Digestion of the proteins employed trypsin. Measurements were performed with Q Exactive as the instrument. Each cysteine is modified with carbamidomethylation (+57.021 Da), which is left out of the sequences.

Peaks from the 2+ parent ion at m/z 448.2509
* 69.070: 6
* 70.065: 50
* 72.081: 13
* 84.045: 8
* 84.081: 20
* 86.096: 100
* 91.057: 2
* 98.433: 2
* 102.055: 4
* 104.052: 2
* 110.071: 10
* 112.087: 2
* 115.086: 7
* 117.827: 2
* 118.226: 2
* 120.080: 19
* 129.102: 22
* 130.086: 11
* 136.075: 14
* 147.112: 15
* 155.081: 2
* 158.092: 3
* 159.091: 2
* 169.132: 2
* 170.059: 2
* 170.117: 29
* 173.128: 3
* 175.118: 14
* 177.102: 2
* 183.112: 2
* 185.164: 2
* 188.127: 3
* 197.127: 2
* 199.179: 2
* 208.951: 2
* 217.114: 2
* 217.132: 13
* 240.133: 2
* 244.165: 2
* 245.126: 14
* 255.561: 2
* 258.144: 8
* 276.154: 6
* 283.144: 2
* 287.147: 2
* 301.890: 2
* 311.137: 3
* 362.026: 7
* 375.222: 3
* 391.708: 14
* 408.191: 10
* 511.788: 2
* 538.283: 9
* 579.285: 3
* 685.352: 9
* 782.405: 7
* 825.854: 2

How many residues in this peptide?
7 residues in total.

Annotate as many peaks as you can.
y(1) (147.112), y(2) (276.154), y(3) (375.222), y(4) (538.283), y(5) (685.352), y(6) (782.405), y(6) 2+ (391.708), y(1)-H2O (129.102), y(1)-NH3 (130.086), y(2)-H2O (258.144), PF-CO internal (217.132), PF internal (245.126), FY-CO internal (283.144), FY internal (311.137), PFY internal (408.191), immonium P (70.065), immonium V (72.081), immonium E-H2O (84.045), immonium K-NH3 (84.081), immonium L/I (86.096), immonium E (102.055), immonium F (120.080), immonium Y (136.075)

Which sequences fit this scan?
* IPFYVEK, confident